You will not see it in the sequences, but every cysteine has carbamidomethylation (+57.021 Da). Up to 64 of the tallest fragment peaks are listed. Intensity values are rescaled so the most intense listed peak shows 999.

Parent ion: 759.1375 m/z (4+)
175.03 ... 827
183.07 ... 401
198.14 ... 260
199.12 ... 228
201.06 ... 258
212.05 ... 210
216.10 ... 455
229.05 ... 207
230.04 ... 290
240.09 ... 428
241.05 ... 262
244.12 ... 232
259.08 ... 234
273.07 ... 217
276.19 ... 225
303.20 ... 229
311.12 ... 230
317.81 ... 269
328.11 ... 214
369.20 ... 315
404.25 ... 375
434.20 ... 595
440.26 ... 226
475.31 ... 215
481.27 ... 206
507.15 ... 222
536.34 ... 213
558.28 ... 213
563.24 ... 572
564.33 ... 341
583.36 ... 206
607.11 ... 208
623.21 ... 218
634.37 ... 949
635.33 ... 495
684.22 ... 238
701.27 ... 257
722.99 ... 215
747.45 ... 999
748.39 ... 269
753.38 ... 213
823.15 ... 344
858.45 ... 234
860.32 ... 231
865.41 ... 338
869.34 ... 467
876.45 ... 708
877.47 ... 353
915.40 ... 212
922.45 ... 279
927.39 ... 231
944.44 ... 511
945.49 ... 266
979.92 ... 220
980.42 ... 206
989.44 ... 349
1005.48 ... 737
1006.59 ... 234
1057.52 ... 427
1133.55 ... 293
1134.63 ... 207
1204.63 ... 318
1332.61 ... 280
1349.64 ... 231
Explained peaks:
175.03  y1
303.20  y2
434.20  y3
563.24  y4
634.37  y5
317.81  y5 2+
747.45  y6
876.45  y7
1005.48  y8
1133.55  y9
1204.63  y10
1332.61  y11
989.44  y16 2+
216.10  b2
701.27  b6
944.44  b8
1057.52  b9
915.40  b15 2+
858.45  y7-H2O
198.14  b2-H2O
328.11  b3-NH3
684.22  b6-NH3
927.39  b8-NH3
635.33  y5 isotope
748.39  y6 isotope
877.47  y7 isotope
945.49  b8 isotope
1006.59  y8 isotope
1134.63  y9 isotope
Likeliest peptide: SKEQEVNELLQKFQQAQEELAEMKR 0.99
Mods: none
Formula: C129H213N37O45S
Theoretical neutral mass: 3032.5237 Da
Error: -0.9 ppm
Matched intensity: 57%
From protein: Ankycorbin (RAI14, Q9P0K7)
Protein positions: 844-868
Residues whose order the peaks leave open: S1-K2, E3-V6, N7-E8, L10-Q14

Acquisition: Sample source (organism): Homo sapiens. Sample conditions: strain: U2OS; material: cell lysate immunoprecipitate; treatment: neocarzinostatin; time: 2 h; antibody: S2P-RNAPII; extract: immunoprecipitation, on-bead digestion. Digest: trypsin. Precursors were fragmented using HCD; instrument: Orbitrap Fusion Lumos. Fragment masses are of low resolution, good to about 0.5 m/z.